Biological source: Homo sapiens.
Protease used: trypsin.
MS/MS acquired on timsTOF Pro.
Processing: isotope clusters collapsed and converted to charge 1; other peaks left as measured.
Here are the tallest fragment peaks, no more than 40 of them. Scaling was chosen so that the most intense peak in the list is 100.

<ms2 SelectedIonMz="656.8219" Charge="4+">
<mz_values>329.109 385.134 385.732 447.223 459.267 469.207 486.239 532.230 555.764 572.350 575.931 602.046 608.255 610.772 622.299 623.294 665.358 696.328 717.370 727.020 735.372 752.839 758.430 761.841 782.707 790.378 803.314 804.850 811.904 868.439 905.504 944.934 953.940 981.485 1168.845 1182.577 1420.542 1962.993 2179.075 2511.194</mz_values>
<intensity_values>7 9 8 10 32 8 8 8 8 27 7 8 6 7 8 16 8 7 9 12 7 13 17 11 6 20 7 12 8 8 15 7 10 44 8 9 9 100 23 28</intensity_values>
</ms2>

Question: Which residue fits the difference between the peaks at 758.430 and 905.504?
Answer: The distance between the peaks is 147.074, which fits the residue mass of phenylalanine (F), 147.068.

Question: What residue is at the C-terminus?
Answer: Arginine, R.

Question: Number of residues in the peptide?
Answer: The peptide is 21 residues long.

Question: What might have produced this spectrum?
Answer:
1. IFGESEPEIHEQHWFWIGLNR, probability 0.99

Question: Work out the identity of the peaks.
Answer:
m/z 459.267: y4
m/z 572.350: y5
m/z 758.430: y6
m/z 905.504: y7
m/z 811.904: y12^2
m/z 868.439: y13^2
m/z 981.485: y15^2
m/z 1182.577: y19^2
m/z 2511.194: y20
m/z 447.223: b4
m/z 532.230: internal HEQH

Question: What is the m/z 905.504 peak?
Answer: m/z 905.504 is due to y7, that is, the last 7 residues (FWIGLNR), charge 1+.

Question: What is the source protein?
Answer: C-type mannose receptor 2 (MRC2, Q9UBG0), residues 730 to 750.